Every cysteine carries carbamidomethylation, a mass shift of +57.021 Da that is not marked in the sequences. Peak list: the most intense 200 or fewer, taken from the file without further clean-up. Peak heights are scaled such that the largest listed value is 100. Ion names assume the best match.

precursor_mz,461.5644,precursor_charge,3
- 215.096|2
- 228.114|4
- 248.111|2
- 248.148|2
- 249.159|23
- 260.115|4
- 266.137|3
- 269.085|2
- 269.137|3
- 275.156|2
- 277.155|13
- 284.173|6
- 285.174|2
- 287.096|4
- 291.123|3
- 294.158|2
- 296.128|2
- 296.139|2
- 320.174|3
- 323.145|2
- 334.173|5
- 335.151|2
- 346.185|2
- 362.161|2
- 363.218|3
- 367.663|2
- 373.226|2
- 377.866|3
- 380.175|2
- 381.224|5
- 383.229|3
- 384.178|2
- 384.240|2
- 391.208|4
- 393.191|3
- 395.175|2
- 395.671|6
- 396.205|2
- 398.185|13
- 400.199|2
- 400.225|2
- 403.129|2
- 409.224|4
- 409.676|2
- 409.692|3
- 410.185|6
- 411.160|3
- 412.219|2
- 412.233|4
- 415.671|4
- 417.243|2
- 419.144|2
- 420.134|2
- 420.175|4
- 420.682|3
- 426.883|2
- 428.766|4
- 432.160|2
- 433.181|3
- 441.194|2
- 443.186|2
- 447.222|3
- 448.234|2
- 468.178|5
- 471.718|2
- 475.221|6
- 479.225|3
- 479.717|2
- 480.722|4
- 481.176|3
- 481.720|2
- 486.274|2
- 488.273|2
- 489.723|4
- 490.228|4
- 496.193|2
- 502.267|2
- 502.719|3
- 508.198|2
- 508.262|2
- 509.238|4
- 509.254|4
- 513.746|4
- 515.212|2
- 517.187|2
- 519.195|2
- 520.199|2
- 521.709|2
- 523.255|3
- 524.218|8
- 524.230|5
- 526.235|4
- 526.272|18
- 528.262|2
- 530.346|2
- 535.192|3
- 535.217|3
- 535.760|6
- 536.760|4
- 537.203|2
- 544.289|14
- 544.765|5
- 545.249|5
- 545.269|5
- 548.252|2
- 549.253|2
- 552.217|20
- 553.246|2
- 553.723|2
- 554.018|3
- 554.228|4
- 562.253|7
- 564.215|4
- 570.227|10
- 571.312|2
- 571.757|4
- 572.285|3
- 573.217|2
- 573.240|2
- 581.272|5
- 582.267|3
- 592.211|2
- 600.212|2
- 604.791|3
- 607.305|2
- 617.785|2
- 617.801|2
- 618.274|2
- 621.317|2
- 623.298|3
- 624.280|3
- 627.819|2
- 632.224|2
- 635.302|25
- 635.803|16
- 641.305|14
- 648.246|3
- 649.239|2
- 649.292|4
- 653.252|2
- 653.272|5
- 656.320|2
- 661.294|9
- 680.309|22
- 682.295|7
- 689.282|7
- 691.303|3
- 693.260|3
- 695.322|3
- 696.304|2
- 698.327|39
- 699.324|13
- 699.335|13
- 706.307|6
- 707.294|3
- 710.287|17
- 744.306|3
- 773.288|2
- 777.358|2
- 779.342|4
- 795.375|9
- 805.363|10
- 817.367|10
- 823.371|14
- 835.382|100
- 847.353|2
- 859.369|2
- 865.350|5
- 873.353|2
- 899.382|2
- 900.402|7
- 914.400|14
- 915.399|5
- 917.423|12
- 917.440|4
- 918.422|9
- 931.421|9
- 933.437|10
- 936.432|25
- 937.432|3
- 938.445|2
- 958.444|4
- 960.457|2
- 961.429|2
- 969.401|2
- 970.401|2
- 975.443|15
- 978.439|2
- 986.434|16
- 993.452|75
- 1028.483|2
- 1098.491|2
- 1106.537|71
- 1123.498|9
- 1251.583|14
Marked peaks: a2 (249.159) | b2 (277.155) | y2 (284.173) | y2 isotope (285.174) | internal GTH (296.139) | internal LGTH (409.224) | y8-NH3++ (409.676) | y4 (412.233) | y5-NH3 (509.254) | y5 (526.272) | y11-H2O++ (544.765) | y11-NH3++ (545.249) | y11-H2O++ isotope (545.269) | y6-H2O (623.298) | y6-NH3 (624.280) | y12++ (635.302) | y12++ isotope (635.803) | y6 (641.305) | y7-H2O (680.309) | y7 (698.327) | y7 isotope (699.324) | y7 isotope (699.335) | y8-H2O (817.367) | y8 (835.382) | y9 (936.432) | y9 isotope (937.432) | y10-H2O (975.443) | y10 (993.452) | b10 (1028.483) | y11 (1106.537) | y12-H2O (1251.583)
Proposed peptide: IYLGTHGDNGAHK, probability 0.99
Modifications: none | Precursor mass error: -1.8 ppm | Bond coverage: 11 of 12 | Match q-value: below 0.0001 | Protein match: NADH-quinone oxidoreductase (nuoG, A0A0H3C8S6) | Organism: Caulobacter vibrioides | Order not shown by the fragments: H12-K13

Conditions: Sample from Caulobacter vibrioides NA1000. Conditions of this sample: strain: NA1000; material: whole cells. Proteolytic enzyme: trypsin. The data come from timsTOF Pro.